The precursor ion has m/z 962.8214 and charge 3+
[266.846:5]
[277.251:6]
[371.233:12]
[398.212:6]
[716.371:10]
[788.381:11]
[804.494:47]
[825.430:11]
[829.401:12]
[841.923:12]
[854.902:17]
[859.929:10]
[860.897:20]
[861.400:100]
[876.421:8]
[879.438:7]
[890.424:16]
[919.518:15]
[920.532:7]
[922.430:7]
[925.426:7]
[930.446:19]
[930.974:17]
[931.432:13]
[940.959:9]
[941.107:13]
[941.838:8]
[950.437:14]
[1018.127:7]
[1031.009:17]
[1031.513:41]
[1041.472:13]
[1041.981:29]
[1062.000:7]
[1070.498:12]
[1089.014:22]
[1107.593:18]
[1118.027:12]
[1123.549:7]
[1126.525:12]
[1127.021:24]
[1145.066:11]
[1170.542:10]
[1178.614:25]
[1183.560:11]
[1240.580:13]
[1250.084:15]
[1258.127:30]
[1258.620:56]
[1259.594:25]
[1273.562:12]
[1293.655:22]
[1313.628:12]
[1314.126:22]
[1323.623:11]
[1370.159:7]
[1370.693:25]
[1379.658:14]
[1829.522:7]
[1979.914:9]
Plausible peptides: {"KIEPELDGSAQ[Deamidated]VTSHDASTN[Deamidated]GLINFIK": "60%"}
Neutral mass: 2885.442 Da
Ion assignments:
[266.846:5] (?)
[277.251:6] (?)
[371.233:12] (b3)
[398.212:6] (?)
[716.371:10] (?)
[788.381:11] (b15-H2O^2)
[804.494:47] (y7)
[825.430:11] (b7)
[829.401:12] (?)
[841.923:12] (?)
[854.902:17] (b16^2)
[859.929:10] (?)
[860.897:20] (?)
[861.400:100] (?)
[876.421:8] (?)
[879.438:7] (?)
[890.424:16] (b17^2)
[919.518:15] (y8)
[920.532:7] (?)
[922.430:7] (?)
[925.426:7] (b18-NH3^2)
[930.446:19] (?)
[930.974:17] (?)
[931.432:13] (?)
[940.959:9] (?)
[941.107:13] (?)
[941.838:8] (?)
[950.437:14] (?)
[1018.127:7] (?)
[1031.009:17] (?)
[1031.513:41] (y20^2)
[1041.472:13] (?)
[1041.981:29] (b20^2)
[1062.000:7] (?)
[1070.498:12] (b21^2)
[1089.014:22] (y21^2)
[1107.593:18] (y10)
[1118.027:12] (b22-H2O^2)
[1123.549:7] (?)
[1126.525:12] (?)
[1127.021:24] (b22^2)
[1145.066:11] (?)
[1170.542:10] (?)
[1178.614:25] (y11)
[1183.560:11] (b23^2)
[1240.580:13] (b24^2)
[1250.084:15] (y24-NH3^2)
[1258.127:30] (?)
[1258.620:56] (y24^2)
[1259.594:25] (?)
[1273.562:12] (?)
[1293.655:22] (y12)
[1313.628:12] (?)
[1314.126:22] (b25^2)
[1323.623:11] (?)
[1370.159:7] (?)
[1370.693:25] (b26^2)
[1379.658:14] (y26^2)
[1829.522:7] (?)
[1979.914:9] (?)

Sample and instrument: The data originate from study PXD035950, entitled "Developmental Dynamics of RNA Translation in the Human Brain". The specimen is from Homo sapiens. Cleaved with trypsin. Spectra from LTQ Orbitrap Velos, fragmentation method CID.